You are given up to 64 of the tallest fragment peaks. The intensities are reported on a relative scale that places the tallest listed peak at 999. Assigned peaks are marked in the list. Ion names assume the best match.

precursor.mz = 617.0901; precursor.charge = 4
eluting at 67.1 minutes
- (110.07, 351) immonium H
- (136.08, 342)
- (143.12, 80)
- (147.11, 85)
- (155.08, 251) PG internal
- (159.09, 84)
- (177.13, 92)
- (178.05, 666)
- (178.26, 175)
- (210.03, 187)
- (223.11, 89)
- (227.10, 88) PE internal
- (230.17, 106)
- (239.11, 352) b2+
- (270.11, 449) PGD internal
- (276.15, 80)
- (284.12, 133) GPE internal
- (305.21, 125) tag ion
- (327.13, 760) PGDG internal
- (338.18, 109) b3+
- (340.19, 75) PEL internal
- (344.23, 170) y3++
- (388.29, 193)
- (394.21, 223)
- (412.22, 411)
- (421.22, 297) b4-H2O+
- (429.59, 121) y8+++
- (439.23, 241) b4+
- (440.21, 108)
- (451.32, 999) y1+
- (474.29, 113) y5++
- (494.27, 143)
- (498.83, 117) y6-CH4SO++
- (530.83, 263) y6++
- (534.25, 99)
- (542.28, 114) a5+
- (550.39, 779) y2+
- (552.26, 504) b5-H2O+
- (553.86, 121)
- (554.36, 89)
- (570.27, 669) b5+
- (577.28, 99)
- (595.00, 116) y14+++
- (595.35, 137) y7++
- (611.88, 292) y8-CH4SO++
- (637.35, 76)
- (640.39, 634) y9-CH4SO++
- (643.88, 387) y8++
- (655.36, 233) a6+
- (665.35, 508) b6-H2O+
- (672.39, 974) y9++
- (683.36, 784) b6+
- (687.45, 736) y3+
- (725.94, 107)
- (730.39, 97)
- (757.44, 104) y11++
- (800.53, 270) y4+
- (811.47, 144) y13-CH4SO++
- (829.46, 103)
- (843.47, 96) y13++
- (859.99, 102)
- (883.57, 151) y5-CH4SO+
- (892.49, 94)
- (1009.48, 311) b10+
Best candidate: HTVTMIPGDGIGPELM[+15.9949]LHVK[+304.2071] (confident)
Chemical formula: C103[13C]7H182N26[15N]2O31S2
Theoretical neutral mass: 2464.3143 Da
Precursor mass error: +6.9 ppm
Explained intensity: 76%
Bonds covered: 17 of 19
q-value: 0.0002
Protein: Isocitrate dehydrogenase [NAD] subunit gamma 1, mitochondrial (Idh3g, P70404)
Species: Mus musculus
Stretches of unproven order: H1-T2, G8-D9

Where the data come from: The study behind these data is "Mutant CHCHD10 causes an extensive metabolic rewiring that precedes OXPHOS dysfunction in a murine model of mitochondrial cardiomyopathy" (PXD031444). Sample species: Mus musculus. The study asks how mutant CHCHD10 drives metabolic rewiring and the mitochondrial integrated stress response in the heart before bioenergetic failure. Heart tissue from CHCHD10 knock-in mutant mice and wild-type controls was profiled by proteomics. Recorded for this sample: material: heart. Digested with trypsin. The instrument in this experiment was Orbitrap Fusion Lumos; ions were fragmented by HCD.